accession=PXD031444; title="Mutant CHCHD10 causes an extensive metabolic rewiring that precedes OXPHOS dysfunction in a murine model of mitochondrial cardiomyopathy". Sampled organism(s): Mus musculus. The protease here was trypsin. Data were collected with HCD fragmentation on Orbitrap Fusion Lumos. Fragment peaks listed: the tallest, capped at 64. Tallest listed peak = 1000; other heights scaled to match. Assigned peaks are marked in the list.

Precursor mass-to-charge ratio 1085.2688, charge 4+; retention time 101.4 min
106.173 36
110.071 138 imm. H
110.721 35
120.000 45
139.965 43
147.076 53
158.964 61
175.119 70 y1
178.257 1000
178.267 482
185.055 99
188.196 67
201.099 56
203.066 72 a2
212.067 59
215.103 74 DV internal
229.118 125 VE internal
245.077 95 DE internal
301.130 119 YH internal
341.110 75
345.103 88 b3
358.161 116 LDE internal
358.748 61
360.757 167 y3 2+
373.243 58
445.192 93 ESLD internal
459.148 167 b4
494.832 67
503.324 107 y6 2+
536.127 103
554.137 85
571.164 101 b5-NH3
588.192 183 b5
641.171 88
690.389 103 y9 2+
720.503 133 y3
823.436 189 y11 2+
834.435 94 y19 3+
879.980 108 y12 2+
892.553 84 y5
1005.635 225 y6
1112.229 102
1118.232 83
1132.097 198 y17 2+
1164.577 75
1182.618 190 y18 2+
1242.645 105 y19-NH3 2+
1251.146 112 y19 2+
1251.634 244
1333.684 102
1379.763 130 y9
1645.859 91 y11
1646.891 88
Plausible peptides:
  DDNNESDVVESLDEIYHTGTFAQIHEMQDLGDK[TMTpro]LR, good, 90%
Share of listed intensity explained: 52%
Bonds covered: 13 of 34
From protein: Lon protease homolog, mitochondrial (Lonp1, Q8CGK3)
Taxon: Mus musculus
Stretches of unproven order: D1-N3, S6-Y16, G19-Q23, H25-E26, M27-D29, G31-D32, K33-L34